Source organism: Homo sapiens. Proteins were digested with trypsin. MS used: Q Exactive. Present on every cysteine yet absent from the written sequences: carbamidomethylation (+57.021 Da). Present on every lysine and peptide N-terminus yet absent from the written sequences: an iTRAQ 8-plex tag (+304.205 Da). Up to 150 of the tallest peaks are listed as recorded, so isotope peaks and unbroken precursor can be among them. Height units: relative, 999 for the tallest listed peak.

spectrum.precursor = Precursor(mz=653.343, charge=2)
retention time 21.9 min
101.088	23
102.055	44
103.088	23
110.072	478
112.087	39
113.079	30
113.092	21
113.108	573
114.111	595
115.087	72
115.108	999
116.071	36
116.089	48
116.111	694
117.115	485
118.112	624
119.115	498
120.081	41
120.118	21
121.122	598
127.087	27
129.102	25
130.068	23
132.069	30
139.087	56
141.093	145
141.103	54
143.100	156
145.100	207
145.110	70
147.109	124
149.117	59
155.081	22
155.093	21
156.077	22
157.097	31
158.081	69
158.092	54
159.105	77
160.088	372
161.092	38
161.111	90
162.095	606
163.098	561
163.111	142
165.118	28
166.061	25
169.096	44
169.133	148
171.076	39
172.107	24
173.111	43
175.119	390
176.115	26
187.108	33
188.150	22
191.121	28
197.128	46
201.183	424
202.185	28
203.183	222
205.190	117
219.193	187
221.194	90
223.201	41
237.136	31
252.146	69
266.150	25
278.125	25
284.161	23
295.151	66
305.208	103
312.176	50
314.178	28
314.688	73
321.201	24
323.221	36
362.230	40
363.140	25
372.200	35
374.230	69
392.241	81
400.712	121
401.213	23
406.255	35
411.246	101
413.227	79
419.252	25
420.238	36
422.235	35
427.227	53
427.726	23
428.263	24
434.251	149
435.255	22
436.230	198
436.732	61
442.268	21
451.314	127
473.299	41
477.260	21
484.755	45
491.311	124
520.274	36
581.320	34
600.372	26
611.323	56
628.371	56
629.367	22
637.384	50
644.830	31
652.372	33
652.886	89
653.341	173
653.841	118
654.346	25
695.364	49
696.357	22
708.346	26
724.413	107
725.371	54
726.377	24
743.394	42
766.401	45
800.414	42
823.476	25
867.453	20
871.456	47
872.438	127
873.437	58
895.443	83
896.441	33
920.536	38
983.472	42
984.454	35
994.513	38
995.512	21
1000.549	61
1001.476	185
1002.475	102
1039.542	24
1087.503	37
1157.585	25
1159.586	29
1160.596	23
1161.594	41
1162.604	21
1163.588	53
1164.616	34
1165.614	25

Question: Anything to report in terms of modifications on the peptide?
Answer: Nope.

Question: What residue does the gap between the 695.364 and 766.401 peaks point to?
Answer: The gap is 71.037, which matches alanine (A), residue mass 71.037.

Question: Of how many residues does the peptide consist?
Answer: It contains 8 residues.

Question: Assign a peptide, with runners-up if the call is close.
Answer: EFNAEVHR (prob. 99%)

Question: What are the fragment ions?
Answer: 115.108 reporter, 116.111 reporter, 118.112 reporter, 121.122 reporter, 114.111 reporter, 113.108 reporter, 119.115 reporter, 117.115 reporter, 110.072 H immonium, 175.119 y1+, 653.341 prec++, 434.251 b1+, 872.438 y7+, 653.841 prec++ isotope, 411.246 y3+, 895.443 b5+, 295.151 y2-NH3+, 873.437 y7+ isotope, 611.323 y5+, 725.371 y6+, 158.092 y1-NH3+, 312.176 y2+, 695.364 b3+, 766.401 b4+, 102.055 E immonium, 112.087 R-NH3 immonium, 994.513 b6+, 406.255 a1+, 581.320 b2+, 896.441 b5+ isotope, 644.830 prec-NH3++, 708.346 y6-NH3+, 654.346 prec++ 2nd isotope, 726.377 y6+ isotope, 435.255 b1+ isotope, 995.512 b6+ isotope, 120.118 reporter, 867.453 a5+

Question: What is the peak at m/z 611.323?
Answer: m/z 611.323 corresponds to y5+, i.e. the last 5 residues (AEVHR), charge 1+.

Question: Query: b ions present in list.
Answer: b1, b2, b3, b4, b5 and b6.